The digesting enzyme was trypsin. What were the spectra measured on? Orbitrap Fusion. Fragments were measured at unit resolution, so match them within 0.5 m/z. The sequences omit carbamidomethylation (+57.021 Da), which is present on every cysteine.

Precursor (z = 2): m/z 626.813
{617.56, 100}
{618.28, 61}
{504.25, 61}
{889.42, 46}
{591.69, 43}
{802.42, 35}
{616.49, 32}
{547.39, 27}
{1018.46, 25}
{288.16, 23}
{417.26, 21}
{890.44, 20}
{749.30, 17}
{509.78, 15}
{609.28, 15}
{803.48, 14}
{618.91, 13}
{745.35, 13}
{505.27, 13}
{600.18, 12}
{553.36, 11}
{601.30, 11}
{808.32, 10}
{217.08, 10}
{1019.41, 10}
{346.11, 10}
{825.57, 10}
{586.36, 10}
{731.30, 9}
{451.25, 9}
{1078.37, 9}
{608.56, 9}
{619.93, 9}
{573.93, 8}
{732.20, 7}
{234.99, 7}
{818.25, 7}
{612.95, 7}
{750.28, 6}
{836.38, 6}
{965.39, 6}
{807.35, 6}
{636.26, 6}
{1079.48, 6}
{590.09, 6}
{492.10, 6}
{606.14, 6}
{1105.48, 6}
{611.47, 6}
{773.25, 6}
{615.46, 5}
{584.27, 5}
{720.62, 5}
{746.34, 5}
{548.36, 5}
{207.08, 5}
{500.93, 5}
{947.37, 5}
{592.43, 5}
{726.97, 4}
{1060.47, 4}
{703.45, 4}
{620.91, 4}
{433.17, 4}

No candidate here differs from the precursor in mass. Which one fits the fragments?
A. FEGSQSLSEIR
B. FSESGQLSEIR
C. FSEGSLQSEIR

Choice B, FSESGQLSEIR. How many b and y ions match? 11 for A, 18 for B and 15 for C.

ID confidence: 0.99
Annotation: 288.16 [y2], 417.26 [y3], 504.25 [y4], 745.35 [y6], 802.42 [y7], 889.42 [y8], 1018.46 [y9], 509.78 [y9(2+)], 1105.48 [y10], 553.36 [y10(2+)], 234.99 [b2], 451.25 [b4], 636.26 [b6], 749.30 [b7], 836.38 [b8], 965.39 [b9], 1078.37 [b10], 217.08 [b2-18], 346.11 [b3-18], 433.17 [b4-18], 731.30 [b7-18], 818.25 [b8-18], 947.37 [b9-18], 1060.47 [b10-18], 207.08 [a2], 808.32 [a8], 617.56 [parent-18(2+)], 505.27 [y4 M+1], 746.34 [y6 M+1], 750.28 [b7 M+1], 803.48 [y7 M+1], 890.44 [y8 M+1], 1019.41 [y9 M+1], 1079.48 [b10 M+1]